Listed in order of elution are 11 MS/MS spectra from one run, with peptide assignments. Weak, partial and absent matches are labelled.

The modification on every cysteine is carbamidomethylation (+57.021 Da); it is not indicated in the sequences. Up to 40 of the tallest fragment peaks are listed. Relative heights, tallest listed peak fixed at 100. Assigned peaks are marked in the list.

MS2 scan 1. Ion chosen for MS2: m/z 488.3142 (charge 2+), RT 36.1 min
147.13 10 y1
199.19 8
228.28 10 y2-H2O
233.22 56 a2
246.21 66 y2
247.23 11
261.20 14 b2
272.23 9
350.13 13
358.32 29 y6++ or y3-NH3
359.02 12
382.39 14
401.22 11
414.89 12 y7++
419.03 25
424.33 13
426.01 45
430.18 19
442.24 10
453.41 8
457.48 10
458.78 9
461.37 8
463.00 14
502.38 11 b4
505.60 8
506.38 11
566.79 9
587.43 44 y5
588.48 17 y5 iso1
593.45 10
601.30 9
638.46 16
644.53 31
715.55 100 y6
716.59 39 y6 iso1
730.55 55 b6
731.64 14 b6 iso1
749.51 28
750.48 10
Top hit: FIKIVEVK
Conf.: near certain
Elemental formula: C48H82N10O11
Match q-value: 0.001
Order taken from the database: V5-E6

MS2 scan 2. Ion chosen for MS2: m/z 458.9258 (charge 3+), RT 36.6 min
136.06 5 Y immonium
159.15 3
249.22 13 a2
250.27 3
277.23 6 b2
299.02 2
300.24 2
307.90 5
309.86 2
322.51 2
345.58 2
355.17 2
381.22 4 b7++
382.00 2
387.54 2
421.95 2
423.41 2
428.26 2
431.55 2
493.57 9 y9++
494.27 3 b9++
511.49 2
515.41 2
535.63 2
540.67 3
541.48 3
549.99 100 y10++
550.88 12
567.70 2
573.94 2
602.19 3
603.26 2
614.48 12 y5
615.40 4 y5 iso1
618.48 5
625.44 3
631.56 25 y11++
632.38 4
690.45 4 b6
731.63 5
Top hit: LYIDNAAPEKLK
Conf.: very likely
Elemental formula: C63H103N15O19
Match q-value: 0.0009
Order taken from the database: D4-A6, P8-E9, K10-K12

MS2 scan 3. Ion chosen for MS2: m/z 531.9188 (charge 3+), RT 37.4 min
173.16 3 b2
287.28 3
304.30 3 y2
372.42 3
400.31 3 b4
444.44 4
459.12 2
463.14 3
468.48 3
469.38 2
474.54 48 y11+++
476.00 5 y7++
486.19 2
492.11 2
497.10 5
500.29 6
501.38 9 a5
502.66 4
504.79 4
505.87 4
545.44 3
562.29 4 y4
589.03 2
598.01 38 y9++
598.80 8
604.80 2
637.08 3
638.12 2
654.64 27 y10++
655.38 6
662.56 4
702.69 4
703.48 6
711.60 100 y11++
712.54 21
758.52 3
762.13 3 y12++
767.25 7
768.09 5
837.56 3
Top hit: ATNLEDM(+15.99)LKEEER
Conf.: near certain
Elemental formula: C64H108N18O27S
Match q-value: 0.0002
Order taken from the database: E5-D6, M7-K9, E12-R13

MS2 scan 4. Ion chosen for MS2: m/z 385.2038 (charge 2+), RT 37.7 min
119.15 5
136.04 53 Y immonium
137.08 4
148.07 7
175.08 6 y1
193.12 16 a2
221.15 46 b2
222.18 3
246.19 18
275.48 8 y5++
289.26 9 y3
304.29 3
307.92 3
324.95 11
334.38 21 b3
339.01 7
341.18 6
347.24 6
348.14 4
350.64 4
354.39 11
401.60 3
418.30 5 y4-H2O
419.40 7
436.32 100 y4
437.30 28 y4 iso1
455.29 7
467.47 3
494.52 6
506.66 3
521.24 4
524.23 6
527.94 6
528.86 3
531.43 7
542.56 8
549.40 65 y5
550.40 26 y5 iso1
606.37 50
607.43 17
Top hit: GYIFGGR
Conf.: likely

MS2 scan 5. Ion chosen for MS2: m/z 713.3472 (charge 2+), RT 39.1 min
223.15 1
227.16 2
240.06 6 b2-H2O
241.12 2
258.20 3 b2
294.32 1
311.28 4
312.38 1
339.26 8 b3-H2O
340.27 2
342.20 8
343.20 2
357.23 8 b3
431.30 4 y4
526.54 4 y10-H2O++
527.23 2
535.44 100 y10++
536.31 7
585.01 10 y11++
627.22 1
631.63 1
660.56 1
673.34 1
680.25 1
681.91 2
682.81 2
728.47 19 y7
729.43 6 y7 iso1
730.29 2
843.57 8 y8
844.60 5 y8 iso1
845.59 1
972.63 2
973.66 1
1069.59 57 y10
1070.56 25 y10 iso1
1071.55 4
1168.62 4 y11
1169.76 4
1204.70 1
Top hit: EQVPEDPAENLGK
Conf.: near certain
Elemental formula: C60H96N16O24
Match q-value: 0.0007
Order taken from the database: E1-Q2, P4-E5, P7-E9, N10-K13

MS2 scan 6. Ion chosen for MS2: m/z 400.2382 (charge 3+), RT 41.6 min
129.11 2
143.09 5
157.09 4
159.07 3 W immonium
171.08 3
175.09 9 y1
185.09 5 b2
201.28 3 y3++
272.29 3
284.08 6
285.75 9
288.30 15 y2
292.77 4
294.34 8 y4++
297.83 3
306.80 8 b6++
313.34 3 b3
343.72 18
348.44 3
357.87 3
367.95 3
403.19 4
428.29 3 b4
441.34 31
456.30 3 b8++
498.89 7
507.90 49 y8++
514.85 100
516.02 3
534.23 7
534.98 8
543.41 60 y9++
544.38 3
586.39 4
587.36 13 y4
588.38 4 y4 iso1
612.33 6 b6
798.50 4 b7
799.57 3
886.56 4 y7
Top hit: IAKDPSWIIR
Conf.: very likely
Elemental formula: C56H91N15O14
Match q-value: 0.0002
Order taken from the database: P5-S6

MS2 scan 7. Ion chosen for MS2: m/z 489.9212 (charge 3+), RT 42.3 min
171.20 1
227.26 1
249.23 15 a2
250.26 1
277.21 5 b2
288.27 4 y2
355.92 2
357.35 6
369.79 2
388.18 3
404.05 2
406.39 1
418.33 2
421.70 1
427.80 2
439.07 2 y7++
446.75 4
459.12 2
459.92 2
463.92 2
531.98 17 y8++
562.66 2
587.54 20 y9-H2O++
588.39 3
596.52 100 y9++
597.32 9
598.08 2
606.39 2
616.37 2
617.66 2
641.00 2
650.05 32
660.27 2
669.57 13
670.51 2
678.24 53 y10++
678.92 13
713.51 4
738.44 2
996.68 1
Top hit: LYEWTTEKELR
Conf.: very likely
Elemental formula: C67H102N16O21
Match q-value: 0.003
Order taken from the database: T5-E9, L10-R11

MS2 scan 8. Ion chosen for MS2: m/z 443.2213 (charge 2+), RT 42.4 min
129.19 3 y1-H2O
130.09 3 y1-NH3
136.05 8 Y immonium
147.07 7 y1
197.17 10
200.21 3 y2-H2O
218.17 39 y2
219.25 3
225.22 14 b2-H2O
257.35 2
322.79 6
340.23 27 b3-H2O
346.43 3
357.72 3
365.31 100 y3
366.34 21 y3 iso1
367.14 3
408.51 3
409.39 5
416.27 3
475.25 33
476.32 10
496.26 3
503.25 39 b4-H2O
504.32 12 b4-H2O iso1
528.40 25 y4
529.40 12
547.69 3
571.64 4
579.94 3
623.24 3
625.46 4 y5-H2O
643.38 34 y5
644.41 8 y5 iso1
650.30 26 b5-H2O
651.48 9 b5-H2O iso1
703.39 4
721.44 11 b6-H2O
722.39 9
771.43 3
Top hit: ELDYFAK
Conf.: very likely
Elemental formula: C42H60N8O13
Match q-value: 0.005
Order taken from the database: E1-L2

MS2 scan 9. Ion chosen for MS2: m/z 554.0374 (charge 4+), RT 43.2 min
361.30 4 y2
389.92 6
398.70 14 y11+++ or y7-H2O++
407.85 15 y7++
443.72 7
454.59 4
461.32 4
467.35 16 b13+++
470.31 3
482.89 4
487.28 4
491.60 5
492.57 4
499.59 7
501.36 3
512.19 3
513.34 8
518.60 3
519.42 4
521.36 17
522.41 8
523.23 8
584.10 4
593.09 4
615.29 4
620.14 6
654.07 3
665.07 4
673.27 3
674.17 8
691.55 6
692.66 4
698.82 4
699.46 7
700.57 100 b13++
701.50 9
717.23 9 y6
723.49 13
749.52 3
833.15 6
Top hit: TLHTPPM(+15.99)NLAHVAPPASTWR
Conf.: near certain
Elemental formula: C99H153N29O27S
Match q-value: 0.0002
Order taken from the database: T1-A13, P15-T18, W19-R20

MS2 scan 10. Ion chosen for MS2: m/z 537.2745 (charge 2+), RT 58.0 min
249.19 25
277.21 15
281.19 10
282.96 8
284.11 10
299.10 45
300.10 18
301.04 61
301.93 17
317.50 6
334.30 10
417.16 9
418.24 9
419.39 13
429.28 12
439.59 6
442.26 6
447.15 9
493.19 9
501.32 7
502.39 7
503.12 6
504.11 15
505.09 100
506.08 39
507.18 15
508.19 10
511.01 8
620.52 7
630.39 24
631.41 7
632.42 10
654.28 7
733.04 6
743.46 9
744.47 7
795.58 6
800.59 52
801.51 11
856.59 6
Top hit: unidentified

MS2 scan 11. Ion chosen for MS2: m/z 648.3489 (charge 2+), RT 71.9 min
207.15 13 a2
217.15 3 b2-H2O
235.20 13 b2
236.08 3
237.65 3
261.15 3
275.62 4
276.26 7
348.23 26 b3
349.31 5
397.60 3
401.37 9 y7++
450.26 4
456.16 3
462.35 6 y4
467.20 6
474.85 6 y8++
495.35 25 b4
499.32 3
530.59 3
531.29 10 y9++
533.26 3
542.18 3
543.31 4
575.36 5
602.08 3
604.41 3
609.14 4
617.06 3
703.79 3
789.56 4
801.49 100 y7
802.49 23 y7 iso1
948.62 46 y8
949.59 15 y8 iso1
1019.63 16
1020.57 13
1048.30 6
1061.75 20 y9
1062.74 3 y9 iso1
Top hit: SFIFPLESEVK
Conf.: very likely
Elemental formula: C62H94N12O18
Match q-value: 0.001
Order taken from the database: S1-F2, P5-E7, S8-K11

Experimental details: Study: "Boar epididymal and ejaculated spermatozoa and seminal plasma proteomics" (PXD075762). Source species: Sus scrofa domesticus. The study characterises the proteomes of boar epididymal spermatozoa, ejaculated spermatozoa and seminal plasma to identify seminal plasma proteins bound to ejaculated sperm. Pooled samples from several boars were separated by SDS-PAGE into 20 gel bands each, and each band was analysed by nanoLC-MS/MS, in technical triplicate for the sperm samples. Sample conditions: strain: Pietrain; material: ejaculated spermatozoa; health: mature fertile; fraction: gel band 3; extract: SDS extraction, SDS-PAGE in-gel tryptic digest. Protease for the digest: trypsin. Acquisition: CID on LTQ Orbitrap Velos. Fragments were measured at unit resolution, so match them within 0.5 m/z.